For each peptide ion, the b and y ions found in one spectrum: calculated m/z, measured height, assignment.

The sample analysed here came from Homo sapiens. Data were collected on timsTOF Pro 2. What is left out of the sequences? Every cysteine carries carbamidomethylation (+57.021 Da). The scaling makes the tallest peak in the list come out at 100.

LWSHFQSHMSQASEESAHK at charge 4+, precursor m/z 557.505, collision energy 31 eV
284.17 / 14 (y2)
300.17 / 60 (b2)
350.67 / 80 (y6²⁺)
387.20 / 47 (b3)
394.18 / 39 (y7²⁺)
429.70 / 100 (y8²⁺)
442.24 / 31 (y4)
512.24 / 40 (b8²⁺)
571.28 / 39 (y5)
577.76 / 73 (b9²⁺)
671.33 / 21 (b5)
685.31 / 54 (b11²⁺)
700.33 / 20 (y6)
764.34 / 56 (b13²⁺)
787.36 / 30 (y7)
828.86 / 37 (b14²⁺)
852.38 / 56 (y15²⁺)
964.42 / 24 (y17²⁺)
1023.48 / 39 (b8)
1241.55 / 38 (b10)

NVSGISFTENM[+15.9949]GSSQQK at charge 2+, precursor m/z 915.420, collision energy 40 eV
214.12 / 12 (b2)
275.17 / 18 (y2)
301.15 / 25 (b3)
358.17 / 91 (b4)
403.23 / 45 (y3)
471.26 / 75 (b5)
490.26 / 28 (y4)
558.29 / 100 (b6)
577.29 / 37 (y5)
634.32 / 20 (y6)
705.36 / 78 (b7)
781.35 / 19 (y7)
806.40 / 33 (b8)
895.39 / 18 (y8)
935.45 / 30 (b9)
1024.44 / 33 (y9)
1125.48 / 14 (y10)
1272.55 / 23 (y11)
1359.58 / 25 (y12)
1555.67 / 17 (b15)
1616.72 / 12 (y15)

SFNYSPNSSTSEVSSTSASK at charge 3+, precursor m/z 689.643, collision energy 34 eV
392.21 / 74 (y4)
542.26 / 100 (y11²⁺)
580.29 / 82 (y6)
766.39 / 58 (y8)
778.36 / 76 (y16²⁺)
895.44 / 96 (y9)

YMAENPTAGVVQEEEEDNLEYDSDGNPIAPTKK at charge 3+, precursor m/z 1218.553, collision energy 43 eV
473.31 / 40 (y4)
495.19 / 81 (b4)
544.35 / 83 (y5)
609.23 / 80 (b5)
754.48 / 32 (y7)
1261.59 / 72 (b12)
1388.64 / 100 (y25²⁺)
1523.21 / 44 (y28²⁺)

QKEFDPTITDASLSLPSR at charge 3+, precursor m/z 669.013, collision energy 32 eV
359.20 / 38 (y3)
423.70 / 50 (b7²⁺)
472.29 / 27 (y4)
480.25 / 3 (b8²⁺)
530.77 / 34 (b9²⁺)
533.27 / 38 (b4)
559.32 / 100 (y5)
588.28 / 45 (b10²⁺)
623.80 / 41 (b11²⁺)
648.30 / 39 (b5)
672.40 / 37 (y6)
759.44 / 51 (y7)
767.38 / 55 (b14²⁺)
830.47 / 18 (y8)
846.40 / 31 (b7)
872.44 / 58 (b16²⁺)
945.50 / 40 (y9)
959.48 / 42 (b8)
1046.55 / 15 (y10)
1060.53 / 17 (b9)
1175.56 / 17 (b10)
1246.59 / 23 (b11)

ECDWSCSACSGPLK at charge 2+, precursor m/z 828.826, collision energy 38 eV
290.08 / 100 (b2)
357.25 / 42 (y3)
405.11 / 94 (b3)
414.27 / 78 (y4)
501.30 / 75 (y5)
591.19 / 37 (b4)
661.33 / 43 (y6)
678.22 / 50 (b5)
732.37 / 44 (y7)
819.40 / 77 (y8)
838.25 / 38 (b6)
979.43 / 27 (y9)
1066.47 / 92 (y10)
1243.38 / 34 (b10)
1252.54 / 54 (y11)
1367.57 / 14 (y12)

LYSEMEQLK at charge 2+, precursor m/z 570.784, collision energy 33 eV
364.19 / 45 (b3)
388.26 / 72 (y3)
493.23 / 70 (b4)
517.30 / 34 (y4)
648.34 / 40 (y5)
777.38 / 73 (y6)
864.41 / 100 (y7)
1027.48 / 30 (y8)

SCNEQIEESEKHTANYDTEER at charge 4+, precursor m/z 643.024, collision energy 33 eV
248.07 / 55 (b2)
362.11 / 27 (b3)
433.20 / 43 (y3)
491.16 / 49 (b4)
534.25 / 33 (y4)
619.21 / 30 (b5)
649.28 / 100 (y5)
682.32 / 55 (y11²⁺)
732.30 / 41 (b6)
790.35 / 53 (y13²⁺)
812.34 / 90 (y6)
879.37 / 21 (b15²⁺)
919.40 / 43 (y15²⁺)
926.39 / 19 (y7)
975.94 / 19 (y16²⁺)
997.42 / 36 (y8)
1098.47 / 70 (y9)
1235.53 / 36 (y10)

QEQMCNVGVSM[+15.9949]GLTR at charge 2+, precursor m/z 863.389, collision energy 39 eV
517.21 / 40 (b4)
593.31 / 66 (y5)
680.34 / 53 (y6)
779.41 / 80 (y7)
836.43 / 100 (y8)
890.35 / 31 (b7)
935.50 / 41 (y9)
1209.57 / 59 (y11)

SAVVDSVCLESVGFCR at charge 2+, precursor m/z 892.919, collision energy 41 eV
258.14 / 24 (b3)
335.15 / 100 (y2)
357.21 / 48 (b4)
472.24 / 42 (b5)
539.24 / 32 (y4)
559.27 / 42 (b6)
638.31 / 40 (y5)
658.34 / 48 (b7)
725.34 / 49 (y6)
818.37 / 48 (b8)
854.38 / 100 (y7)
931.46 / 41 (b9)
967.47 / 52 (y8)
1060.50 / 45 (b10)
1127.50 / 13 (y9)
1147.53 / 26 (b11)
1226.57 / 46 (y10)
1313.60 / 30 (y11)
1428.62 / 49 (y12)

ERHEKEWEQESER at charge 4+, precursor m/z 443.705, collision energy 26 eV
304.16 / 94 (y2)
391.19 / 77 (y3)
405.20 / 84 (b6²⁺)
498.24 / 20 (b7²⁺)
520.24 / 100 (y4)
552.25 / 44 (b4)
562.76 / 85 (b8²⁺)
648.29 / 96 (y5)
680.35 / 89 (b5)
809.39 / 84 (b6)

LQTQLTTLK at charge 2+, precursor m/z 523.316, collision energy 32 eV
343.20 / 45 (b3)
361.24 / 65 (y3)
462.29 / 56 (y4)
471.26 / 69 (b4)
575.38 / 54 (y5)
685.39 / 13 (b6)
786.44 / 68 (b7)
932.54 / 100 (y8)